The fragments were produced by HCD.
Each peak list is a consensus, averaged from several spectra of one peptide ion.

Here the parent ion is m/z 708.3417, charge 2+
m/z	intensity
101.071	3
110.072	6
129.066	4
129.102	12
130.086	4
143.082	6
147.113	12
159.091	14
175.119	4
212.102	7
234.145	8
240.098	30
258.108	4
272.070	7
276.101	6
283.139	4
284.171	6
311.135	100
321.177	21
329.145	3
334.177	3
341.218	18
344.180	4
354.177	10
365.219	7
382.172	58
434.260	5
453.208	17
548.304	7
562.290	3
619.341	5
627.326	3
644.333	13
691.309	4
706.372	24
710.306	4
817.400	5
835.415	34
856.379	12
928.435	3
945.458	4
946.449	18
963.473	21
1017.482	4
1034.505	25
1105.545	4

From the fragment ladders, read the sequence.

The uncharged mass of the precursor at m/z 708.3417 (2+) is 1414.669 Da.

y ions read from the C-terminal end; the starting point is water plus a proton (19.018):
y1 147.113: +128.095 = K
y2 234.145: +87.032 = S
y3 321.177: +87.032 = S
y4 434.260: +113.083 = L/I
y5 548.304: +114.044 = N
y6 619.341: +71.037 = A
y7 706.372: +87.031 = S
y8 835.415: +129.043 = E
y9 963.473: +128.058 = Q
y10 1034.505: +71.032 = A
y11 1105.545: +71.040 = A
What remains between the final y ion and the whole peptide (MH+)? 310.13 = a mass that would fit F + Y

b series (read from the N-terminus; start 1.007, a proton):
b? 240.098: +239.091 = a gap of unknown composition
b? 311.135: +71.037 = A
b? 382.172: +71.037 = A
b? 453.208: +71.036 = A
b? 710.306: +257.098 = a mass that would fit A + W, or E + Q

Result: [239.091 Da]AAAQESANLSSK, incomplete where a mass is shown. I and L are not distinguished.

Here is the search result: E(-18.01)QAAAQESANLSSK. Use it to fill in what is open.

The gap of 239.091 is E(-18.01)Q, calculated 239.091.
Whole peptide: calculated 1414.669 Da, measured 1414.669.

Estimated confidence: 99%
Assignments: b3 at 311.135, b4 at 382.172, y8 at 835.415, b2 at 240.098, y10 at 1034.505, y7 at 706.372, y3 at 321.177, y9 at 963.473, y9-NH3 at 946.449, b5 at 453.208, y1 at 147.113, y1-H2O at 129.102, a4 at 354.177, y2 at 234.145, y5 at 548.304, a2 at 212.102, internal AA at 143.082, y8-H2O at 817.400, y4 at 434.260, y6 at 619.341, internal QE at 258.108, b7 at 710.306, y11 at 1105.545, y9-H2O at 945.458, a3 at 283.139, y1-NH3 at 130.086, y10-NH3 at 1017.482, Imm-Q at 101.071, internal AQE at 329.145